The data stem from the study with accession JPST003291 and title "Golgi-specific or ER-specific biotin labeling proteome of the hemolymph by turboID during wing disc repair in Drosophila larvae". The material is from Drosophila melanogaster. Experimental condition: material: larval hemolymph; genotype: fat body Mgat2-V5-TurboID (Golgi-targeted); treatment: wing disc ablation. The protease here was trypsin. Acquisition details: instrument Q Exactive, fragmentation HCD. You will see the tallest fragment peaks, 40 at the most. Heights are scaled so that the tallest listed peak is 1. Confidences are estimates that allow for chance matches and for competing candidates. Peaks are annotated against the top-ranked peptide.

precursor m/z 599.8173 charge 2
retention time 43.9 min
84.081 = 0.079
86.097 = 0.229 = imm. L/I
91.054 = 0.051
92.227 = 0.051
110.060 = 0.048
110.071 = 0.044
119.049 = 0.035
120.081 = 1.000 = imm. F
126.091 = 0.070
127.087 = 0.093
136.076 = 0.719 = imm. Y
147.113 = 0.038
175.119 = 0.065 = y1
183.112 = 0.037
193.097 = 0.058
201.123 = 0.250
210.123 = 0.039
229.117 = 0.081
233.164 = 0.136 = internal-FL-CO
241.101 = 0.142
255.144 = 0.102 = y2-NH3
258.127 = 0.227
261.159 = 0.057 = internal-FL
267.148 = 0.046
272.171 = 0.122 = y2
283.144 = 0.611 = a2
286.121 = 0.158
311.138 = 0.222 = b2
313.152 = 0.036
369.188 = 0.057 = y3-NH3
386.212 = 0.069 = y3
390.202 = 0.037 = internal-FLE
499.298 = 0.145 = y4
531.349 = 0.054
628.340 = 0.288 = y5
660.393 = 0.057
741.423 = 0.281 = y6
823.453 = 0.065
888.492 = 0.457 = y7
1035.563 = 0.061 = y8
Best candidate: YFFLELNPR (prob. 0.99)
Molecular formula: C59H83N13O14
Neutral mass: 1197.620 Da
Residues the ladder does not order: none